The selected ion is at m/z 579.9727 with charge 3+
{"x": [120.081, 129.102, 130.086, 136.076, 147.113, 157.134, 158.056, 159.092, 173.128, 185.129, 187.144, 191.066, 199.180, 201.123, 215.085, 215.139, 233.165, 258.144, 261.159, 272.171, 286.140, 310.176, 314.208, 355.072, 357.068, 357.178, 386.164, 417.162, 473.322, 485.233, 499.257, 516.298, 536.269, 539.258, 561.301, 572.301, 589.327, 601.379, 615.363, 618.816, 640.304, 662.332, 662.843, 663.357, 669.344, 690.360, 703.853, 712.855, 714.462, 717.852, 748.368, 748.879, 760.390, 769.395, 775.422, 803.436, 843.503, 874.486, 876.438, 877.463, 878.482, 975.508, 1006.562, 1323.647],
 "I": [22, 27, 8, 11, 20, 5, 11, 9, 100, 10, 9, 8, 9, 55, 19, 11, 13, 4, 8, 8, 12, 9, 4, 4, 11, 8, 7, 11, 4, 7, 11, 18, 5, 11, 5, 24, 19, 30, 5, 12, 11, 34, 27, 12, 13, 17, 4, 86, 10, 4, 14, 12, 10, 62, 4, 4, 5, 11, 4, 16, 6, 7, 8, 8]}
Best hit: SLLTSDDYELGAGIRK - high, 99%
Monoisotopic mass: 1736.8945 Da
Bond coverage: 11 of 15
Fragment ions: 129.102: y1-H2O, 130.086: y1-NH3, 136.076: imm Y, 147.113: y1, 173.128: a2, 187.144: int. LT-CO, 201.123: b2, 215.139: int. LT, 314.208: b3, 473.322: y4, 561.301: y10++, 601.379: y6, 618.816: y11++, 662.332: y12++, 703.853: y13-H2O++, 712.855: y13++, 714.462: y7, 760.390: y14-H2O++, 769.395: y14++, 843.503: y8, 1006.562: y9, 1323.647: y12

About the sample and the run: The sample was sourced from Homo sapiens. Digestion of the proteins employed trypsin. Fragmentation technique: HCD.